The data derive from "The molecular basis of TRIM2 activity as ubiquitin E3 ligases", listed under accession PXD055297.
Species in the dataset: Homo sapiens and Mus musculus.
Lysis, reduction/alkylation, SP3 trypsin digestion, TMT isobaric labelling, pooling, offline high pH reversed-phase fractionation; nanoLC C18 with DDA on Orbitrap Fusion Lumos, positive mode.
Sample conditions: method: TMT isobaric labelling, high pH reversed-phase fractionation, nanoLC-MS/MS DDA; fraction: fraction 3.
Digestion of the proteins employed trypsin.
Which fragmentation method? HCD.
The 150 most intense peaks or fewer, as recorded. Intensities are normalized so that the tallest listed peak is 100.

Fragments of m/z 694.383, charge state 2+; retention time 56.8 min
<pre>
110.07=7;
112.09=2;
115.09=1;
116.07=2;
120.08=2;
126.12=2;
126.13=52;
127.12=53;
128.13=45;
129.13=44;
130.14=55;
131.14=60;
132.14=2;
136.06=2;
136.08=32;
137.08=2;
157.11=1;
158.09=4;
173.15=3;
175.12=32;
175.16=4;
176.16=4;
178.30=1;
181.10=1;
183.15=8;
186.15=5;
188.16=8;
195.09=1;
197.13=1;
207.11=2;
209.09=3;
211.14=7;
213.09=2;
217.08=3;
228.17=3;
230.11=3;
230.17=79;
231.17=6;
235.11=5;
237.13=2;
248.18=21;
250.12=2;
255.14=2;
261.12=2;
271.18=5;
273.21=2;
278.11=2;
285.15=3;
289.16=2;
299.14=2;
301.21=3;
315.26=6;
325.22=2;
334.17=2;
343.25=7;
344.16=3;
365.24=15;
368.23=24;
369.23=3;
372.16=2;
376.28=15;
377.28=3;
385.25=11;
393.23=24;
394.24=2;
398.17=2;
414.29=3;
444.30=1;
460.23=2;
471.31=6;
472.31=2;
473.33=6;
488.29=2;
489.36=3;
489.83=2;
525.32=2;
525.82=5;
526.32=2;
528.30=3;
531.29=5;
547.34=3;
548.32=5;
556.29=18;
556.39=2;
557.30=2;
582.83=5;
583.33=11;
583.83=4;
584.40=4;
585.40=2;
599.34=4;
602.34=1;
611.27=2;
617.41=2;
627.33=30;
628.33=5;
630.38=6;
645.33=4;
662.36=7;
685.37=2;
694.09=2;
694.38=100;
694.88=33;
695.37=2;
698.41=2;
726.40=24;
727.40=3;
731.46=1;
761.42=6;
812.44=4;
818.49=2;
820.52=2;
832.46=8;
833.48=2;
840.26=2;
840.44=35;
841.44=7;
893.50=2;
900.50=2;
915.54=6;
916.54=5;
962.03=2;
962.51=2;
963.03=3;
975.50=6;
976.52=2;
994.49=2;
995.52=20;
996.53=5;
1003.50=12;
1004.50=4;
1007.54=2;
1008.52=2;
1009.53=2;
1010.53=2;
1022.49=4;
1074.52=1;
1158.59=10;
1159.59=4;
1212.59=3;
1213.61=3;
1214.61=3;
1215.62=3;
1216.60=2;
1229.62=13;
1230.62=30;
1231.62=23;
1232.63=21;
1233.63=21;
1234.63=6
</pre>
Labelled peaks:
175.12	y1
385.25	y3
548.32	y4
662.36	y5
761.42	y6
832.46	y7
995.52	y8
393.23	b1
556.29	b2
627.33	b3
726.40	b4
840.44	b5
1003.50	b6
157.11	y1-H2O
158.09	y1-NH3
271.18	y2-NH3
368.23	y3-NH3
531.29	y4-NH3
645.33	y5-NH3
365.24	a1
528.30	a2
599.34	a3
698.41	a4
975.50	a6
685.37	precursor-H2O(2+)
694.38	precursor(2+)
183.15	internal PL-CO
207.11	internal YA-CO
211.14	internal PL
235.11	internal YA
250.12	internal NY-CO
261.12	internal YP
278.11	internal NY
285.15	internal AVN
334.17	internal YAV
112.09	immonium R-NH3
136.08	immonium Y
230.17	tag ion
126.12	tag reporter
126.13	tag reporter
127.12	tag reporter
128.13	tag reporter
129.13	tag reporter
130.14	tag reporter
131.14	tag reporter
132.14	tag reporter 13C
137.08	immonium Y 13C
231.17	tag ion 13C
369.23	y3-NH3 13C
394.24	b1 13C
557.30	b2 13C
694.88	precursor(2+) 13C
727.40	b4 13C
841.44	b5 13C
976.52	a6 13C
996.53	y8 13C
1004.50	b6 13C
Call: [+229.1629]-YYAVNYPLR (99%)
Modifications: a TMT 6/10/11-plex tag on the N-terminus
Calculated monoisotopic mass: 1386.7499 Da
Cleavages seen: 7 of 8
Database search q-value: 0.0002
Measured neutral mass: 1386.751 Da
Order taken from the database: P7-L8
Probably mixed in: [+229.1629]-IQIPRPDDPSNQIK[+229.1629]/3 at m/z 693.74, with y1 376.28, b2 471.31, y2 489.36, b3 584.40, y3 617.41, y4 731.46, y5 818.49, y6 915.54